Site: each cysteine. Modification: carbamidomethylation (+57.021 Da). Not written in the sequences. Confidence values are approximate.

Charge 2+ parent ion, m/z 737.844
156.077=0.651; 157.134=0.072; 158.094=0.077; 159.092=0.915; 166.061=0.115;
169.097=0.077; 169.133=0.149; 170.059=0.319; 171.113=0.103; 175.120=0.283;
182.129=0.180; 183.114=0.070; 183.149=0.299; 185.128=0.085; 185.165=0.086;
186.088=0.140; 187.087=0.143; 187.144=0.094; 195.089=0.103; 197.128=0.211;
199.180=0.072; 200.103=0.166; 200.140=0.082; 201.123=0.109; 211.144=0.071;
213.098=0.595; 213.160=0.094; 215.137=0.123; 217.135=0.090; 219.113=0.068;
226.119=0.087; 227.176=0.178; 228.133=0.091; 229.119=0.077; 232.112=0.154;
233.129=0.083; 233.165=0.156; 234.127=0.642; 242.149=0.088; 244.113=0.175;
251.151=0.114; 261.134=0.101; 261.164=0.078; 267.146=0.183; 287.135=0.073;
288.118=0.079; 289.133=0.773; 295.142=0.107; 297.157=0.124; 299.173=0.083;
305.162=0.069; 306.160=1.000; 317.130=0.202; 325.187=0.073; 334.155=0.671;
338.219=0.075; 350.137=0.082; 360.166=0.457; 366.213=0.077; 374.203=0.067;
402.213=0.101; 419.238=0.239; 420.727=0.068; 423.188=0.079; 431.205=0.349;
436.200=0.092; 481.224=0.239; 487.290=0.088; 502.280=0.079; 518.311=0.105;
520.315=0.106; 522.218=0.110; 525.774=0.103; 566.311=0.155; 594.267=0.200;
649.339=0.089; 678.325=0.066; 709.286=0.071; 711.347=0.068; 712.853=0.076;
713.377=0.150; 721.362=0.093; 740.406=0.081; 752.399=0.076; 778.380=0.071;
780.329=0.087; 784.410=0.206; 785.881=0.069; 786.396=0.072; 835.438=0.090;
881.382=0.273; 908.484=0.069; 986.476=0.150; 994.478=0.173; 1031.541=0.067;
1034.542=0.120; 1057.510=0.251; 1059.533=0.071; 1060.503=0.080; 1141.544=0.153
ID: WFFLTADYAFGH - very strong
Mods: none
Formula: C75H91N15O17
Calculated monoisotopic mass: 1473.6717 Da
Cleavages seen: 10 of 11
Neutral mass: 1473.673 Da
Termini: one end was not made by the enzyme
Stretches of unproven order: W1-F2
Peak identities: y1 (156.077); immonium W (159.092); y2-H2O (195.089); y2 (213.098); internal TAD (288.118); a2 (306.160); b2 (334.155); internal ADY (350.137); y3 (360.166); y4 (431.205); b3 (481.224); y5 (594.267); y6 (709.286); y7 (780.329); y8 (881.382); y9 (994.478); y10 (1141.544)

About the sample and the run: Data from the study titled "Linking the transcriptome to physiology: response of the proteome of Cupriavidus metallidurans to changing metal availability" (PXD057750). Taxon: Cupriavidus metallidurans CH34. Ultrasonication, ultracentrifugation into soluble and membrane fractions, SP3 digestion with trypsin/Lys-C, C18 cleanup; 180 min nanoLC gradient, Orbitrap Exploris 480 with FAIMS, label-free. Sample conditions: medium: Tris-buffered mineral salt medium with sodium gluconate. Protease: trypsin. Setup: Orbitrap Exploris 480, HCD.